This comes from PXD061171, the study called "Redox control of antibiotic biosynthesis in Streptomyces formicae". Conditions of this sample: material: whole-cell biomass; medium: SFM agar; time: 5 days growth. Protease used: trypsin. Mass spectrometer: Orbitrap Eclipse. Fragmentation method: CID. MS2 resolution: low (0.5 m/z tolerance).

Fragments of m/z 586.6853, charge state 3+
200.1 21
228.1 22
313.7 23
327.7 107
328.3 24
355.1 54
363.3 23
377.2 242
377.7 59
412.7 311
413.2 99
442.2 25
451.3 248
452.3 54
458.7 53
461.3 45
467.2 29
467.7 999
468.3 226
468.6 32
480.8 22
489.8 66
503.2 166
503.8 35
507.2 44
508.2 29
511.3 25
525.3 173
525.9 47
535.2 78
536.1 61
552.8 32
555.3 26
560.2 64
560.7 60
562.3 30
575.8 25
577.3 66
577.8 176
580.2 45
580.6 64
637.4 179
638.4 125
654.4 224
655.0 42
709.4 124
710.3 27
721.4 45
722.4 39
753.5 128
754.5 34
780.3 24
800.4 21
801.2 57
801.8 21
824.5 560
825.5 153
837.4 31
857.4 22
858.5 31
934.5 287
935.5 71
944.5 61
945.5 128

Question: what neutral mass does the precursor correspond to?
Result 1757.034 Da; calc: (m/z − 1.00728) × 3.

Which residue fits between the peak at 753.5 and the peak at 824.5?
Observed 71.0, residue mass 71.0, matched to alanine (A).

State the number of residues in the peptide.
11 residues in total.

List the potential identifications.
(tmtpro)-HLVVAPGAEEK(tmtpro)
Assignment confidence: 99%

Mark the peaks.
  467.7 y6++
  824.5 b5+
  412.7 b5++
  934.5 y6+
  451.3 y1+
  377.2 b4++
  654.4 b3+ or b10++
  637.4 b3-NH3+
  525.3 b8++
  503.2 y7++
  825.5 b5+ M+1
  753.5 b4+
  709.4 y3+
  327.7 b3++
  935.5 y6+ M+1
  489.8 b7++
  461.3 b6++
  754.5 b4+ M+1
  552.8 y8++
  562.3 y2-H2O+
  710.3 y3+ M+1
  555.3 b2+

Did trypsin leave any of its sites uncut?
No.

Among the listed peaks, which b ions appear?
b2, b3, b4, b5, b6, b7 and b8.

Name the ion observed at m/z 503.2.
m/z 503.2 is due to y7++, that is, the last 7 residues (APGAEEK), charge 2+.

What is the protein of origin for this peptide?
Cupin type-2 domain-containing protein (KY5_0703, A0A291Q1W4), residues 172 to 182.